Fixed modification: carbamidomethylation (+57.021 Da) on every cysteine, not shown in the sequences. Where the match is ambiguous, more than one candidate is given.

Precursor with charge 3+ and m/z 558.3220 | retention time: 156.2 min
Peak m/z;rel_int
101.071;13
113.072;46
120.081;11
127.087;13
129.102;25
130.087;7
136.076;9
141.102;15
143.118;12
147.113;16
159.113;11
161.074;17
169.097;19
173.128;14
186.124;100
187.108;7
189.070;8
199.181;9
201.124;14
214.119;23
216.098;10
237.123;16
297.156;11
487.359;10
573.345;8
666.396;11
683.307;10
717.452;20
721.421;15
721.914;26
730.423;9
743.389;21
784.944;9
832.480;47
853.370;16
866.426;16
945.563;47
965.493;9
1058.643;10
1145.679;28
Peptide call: NVQSVSIIDTELKVK
Confidence: high, 99%
Monoisotopic mass: 1671.9407 Da; Explained intensity: 67%; Protein match: Pachytene checkpoint protein 2 homolog (TRIP13, Q15645); Residues: 69-83; Protein's organism: Homo sapiens; Order taken from the database: N1-V2, S4-V5, T10-E11, L12-V14
Peak annotations: 186.12 -> a2; 945.56 -> y8; 832.48 -> y7; 1145.68 -> y10; 721.91 -> y13-NH3++; 129.10 -> y1-H2O; 214.12 -> b2; 717.45 -> y6; 169.10 -> internal SV-H2O; 147.11 -> y1; 721.42 -> y13-H2O++; 201.12 -> internal SI; 173.13 -> internal SI-CO; 101.07 -> imm(Q); 666.40 -> y12++; 159.11 -> internal SV-CO; 1058.64 -> y9; 216.10 -> internal QS; 487.36 -> y4; 730.42 -> y13++; 573.35 -> y10++; 130.09 -> y1-NH3; 187.11 -> internal SV

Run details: The biological source of the sample is Homo sapiens. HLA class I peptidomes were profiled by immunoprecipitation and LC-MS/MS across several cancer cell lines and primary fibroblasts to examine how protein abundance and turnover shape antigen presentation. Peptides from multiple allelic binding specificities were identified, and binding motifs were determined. The sample: strain: HCC1143; material: cells; extract: HLA class I bound peptides (immunoprecipitation); method: Q Exactive. The technique used to fragment the peptides was HCD.